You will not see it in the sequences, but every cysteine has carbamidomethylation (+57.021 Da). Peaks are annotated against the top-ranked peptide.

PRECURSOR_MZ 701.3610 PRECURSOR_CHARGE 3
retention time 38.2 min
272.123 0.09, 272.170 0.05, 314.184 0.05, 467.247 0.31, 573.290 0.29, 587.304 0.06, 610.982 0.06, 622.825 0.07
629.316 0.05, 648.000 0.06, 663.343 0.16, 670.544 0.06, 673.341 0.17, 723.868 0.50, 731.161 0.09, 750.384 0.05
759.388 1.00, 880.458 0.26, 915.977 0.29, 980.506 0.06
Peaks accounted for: 272.170: y2, 467.247: y7 2+, 573.290: y9 2+, 622.825: y10 2+, 673.341: y11 2+, 723.868: y12 2+, 759.388: y13 2+, 880.458: y14 2+, 915.977: y15 2+, 610.982: y15 3+, 980.506: y16 2+, 272.123: b3, 750.384: y13-H2O 2+, 314.184: internal AK(gg)
ID: AAEAK(gg)ATTVPDFQETRPR
Probability: 99%
PTMs: a diglycine remnant of ubiquitin on K5
Monoisotopic mass: 2101.0552 Da
Error: +2.8 ppm
Matched intensity: 87%
Protein: Endophilin-B2 (Sh3glb2, Q8R3V5)
Location: 181-198
Species: Mus musculus

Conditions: Source organism: Mus musculus. Sample conditions: material: macrophages; treatment: interleukin-4; extract: K-ε-GG ubiquitin remnant peptide enrichment. For digestion, trypsin was used. Precursors were fragmented using HCD; instrument: Q Exactive.